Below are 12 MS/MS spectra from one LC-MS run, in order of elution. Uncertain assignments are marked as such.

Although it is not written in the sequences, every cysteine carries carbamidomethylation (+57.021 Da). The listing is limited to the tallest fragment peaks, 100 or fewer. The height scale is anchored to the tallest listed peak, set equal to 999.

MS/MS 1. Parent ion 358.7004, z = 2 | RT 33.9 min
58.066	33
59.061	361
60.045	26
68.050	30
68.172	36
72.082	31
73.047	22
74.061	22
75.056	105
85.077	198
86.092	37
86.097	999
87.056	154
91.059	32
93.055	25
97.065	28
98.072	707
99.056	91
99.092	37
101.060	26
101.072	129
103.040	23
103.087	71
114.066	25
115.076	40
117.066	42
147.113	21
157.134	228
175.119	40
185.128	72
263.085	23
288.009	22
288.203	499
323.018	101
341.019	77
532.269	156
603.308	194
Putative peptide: no peptide assigned

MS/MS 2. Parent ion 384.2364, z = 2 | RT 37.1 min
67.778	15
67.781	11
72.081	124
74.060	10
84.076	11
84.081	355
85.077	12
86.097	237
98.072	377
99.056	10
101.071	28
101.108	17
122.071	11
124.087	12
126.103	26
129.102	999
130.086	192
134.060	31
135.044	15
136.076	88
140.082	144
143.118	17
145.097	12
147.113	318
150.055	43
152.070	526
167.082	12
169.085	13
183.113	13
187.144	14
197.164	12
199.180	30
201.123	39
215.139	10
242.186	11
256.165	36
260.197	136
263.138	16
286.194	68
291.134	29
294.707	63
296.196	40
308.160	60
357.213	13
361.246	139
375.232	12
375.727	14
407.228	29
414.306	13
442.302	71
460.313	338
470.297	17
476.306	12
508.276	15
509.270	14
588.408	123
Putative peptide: no peptide assigned

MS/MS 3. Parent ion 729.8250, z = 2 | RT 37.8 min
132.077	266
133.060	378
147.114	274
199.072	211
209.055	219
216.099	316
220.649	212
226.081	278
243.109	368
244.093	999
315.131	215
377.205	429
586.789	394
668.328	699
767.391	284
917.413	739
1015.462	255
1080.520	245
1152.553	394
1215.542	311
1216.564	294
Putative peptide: unknown

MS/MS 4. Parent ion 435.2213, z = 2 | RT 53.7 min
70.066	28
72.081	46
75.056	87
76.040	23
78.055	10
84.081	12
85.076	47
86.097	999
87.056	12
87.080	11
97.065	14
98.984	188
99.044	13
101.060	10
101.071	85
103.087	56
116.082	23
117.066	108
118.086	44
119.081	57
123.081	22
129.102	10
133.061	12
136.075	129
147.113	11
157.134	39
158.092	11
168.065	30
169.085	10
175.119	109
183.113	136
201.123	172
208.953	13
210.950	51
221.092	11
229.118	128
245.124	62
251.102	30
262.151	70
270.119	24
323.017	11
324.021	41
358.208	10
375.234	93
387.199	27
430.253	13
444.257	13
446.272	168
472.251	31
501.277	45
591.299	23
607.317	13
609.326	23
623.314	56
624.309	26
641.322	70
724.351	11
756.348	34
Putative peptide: no reliable match

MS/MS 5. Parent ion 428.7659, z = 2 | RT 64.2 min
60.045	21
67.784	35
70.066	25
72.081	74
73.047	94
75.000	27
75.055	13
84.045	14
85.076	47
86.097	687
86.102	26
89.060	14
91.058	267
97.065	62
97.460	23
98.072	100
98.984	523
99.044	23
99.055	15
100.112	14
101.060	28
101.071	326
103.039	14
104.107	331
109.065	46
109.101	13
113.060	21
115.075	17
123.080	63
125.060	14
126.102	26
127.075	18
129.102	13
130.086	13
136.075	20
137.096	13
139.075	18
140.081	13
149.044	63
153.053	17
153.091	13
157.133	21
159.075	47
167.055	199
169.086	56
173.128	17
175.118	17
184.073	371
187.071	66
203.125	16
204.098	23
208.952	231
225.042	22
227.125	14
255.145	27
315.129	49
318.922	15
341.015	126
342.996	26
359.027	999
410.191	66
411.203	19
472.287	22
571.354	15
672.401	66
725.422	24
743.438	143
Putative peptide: unassigned

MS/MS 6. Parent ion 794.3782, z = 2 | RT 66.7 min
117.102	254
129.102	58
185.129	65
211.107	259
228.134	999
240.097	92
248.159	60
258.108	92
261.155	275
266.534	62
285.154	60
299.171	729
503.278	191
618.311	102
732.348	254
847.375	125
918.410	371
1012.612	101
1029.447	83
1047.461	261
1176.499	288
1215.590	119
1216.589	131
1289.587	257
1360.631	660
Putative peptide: unknown

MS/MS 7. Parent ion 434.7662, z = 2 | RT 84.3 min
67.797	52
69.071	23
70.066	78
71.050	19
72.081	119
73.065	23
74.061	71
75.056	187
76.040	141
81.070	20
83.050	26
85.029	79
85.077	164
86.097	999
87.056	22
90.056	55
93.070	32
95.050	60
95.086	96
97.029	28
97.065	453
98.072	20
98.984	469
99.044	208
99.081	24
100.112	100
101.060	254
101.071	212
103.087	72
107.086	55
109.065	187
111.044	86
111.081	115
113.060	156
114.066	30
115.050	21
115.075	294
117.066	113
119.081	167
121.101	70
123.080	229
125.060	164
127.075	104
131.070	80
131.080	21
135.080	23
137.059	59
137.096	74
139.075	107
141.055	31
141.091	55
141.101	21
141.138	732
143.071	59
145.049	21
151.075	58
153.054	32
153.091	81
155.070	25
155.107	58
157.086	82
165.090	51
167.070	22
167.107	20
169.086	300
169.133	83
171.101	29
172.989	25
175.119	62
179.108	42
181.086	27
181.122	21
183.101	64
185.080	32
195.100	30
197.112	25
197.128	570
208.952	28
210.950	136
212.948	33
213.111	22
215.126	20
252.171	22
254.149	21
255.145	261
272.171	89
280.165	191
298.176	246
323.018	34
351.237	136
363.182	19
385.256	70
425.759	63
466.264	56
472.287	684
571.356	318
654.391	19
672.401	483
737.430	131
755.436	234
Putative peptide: no confident match

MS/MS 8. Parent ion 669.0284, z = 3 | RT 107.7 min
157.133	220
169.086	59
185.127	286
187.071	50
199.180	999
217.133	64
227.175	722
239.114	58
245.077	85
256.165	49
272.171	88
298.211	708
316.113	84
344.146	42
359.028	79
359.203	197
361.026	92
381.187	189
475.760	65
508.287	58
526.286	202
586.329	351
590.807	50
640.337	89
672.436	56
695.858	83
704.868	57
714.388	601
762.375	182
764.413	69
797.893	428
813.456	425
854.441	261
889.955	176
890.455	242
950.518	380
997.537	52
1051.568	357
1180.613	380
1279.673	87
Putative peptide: no reliable match

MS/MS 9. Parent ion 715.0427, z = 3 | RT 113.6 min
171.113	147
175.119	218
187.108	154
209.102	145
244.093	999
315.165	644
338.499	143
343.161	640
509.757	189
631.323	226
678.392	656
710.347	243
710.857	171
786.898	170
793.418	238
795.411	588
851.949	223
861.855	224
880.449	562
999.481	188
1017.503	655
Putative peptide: no reliable match

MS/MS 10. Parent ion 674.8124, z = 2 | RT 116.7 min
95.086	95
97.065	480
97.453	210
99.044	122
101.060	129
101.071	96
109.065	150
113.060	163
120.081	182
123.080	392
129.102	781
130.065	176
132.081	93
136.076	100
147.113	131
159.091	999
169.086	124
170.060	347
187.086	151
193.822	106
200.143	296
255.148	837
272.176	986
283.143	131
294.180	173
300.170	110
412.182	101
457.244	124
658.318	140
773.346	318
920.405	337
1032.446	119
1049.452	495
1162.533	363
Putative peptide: unassigned

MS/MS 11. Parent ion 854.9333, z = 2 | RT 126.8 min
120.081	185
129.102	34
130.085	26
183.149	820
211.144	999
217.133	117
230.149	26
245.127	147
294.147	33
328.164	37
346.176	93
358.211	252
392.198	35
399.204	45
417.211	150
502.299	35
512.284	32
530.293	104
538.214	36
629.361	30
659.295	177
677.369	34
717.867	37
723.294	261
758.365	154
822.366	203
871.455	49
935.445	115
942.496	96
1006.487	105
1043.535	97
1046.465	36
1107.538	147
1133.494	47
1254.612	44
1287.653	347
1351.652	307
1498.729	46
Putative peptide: unidentified

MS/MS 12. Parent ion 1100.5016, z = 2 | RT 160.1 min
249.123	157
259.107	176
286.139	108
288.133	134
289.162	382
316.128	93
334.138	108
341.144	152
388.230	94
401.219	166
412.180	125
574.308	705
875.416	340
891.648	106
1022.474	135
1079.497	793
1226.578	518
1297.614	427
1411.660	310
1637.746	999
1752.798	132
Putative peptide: not identified

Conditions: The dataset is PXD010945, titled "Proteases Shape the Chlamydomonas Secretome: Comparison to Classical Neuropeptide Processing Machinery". Sample origin: Chlamydomonas reinhardtii. Sample details: material: soluble secretome of mating gametes; extract: SDS-PAGE gel slice, tryptic digest. The proteins were cleaved with trypsin. Instrument used: Orbitrap Fusion.